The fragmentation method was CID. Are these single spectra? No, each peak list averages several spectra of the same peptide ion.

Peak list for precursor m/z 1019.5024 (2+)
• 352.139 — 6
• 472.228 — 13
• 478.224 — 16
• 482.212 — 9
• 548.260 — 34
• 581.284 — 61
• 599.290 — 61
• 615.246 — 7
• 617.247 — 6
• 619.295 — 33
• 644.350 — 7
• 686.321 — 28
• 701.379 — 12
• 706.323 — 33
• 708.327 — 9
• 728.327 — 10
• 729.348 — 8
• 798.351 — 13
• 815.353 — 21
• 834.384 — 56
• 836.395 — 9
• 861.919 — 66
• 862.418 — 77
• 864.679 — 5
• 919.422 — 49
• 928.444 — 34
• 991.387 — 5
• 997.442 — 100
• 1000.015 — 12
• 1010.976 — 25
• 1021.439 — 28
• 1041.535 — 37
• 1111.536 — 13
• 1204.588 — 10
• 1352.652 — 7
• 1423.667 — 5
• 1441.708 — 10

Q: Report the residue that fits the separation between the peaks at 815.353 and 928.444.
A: The gap is 113.091, which matches leucine or isoleucine (L/I), residue mass 113.084.

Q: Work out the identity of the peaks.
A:
ion	m/z
b5-H2O	482.212
y5	548.260
b6-H2O	581.284
b6	599.290
y6	619.295
b7	686.321
y7	706.323
b8	815.353
y8	834.384
y16^2+	861.919
y16^2+ isotope	862.418
y17^2+	919.422
b9	928.444
y9	997.442
parent-NH3^2+	1010.976
b10	1041.535
b11	1204.588
y12	1352.652

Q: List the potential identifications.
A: VTDPSVSELLYQSAASQDK (99%)

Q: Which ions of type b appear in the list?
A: b6, b7, b8, b9, b10 and b11.

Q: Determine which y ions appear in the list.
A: y5, y6, y7, y8, y9, y12, y16 and y17.

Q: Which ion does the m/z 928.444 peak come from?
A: m/z: 928.444 | Ion: b9 | Description: the first 9 residues (VTDPSVSEL), charge 1+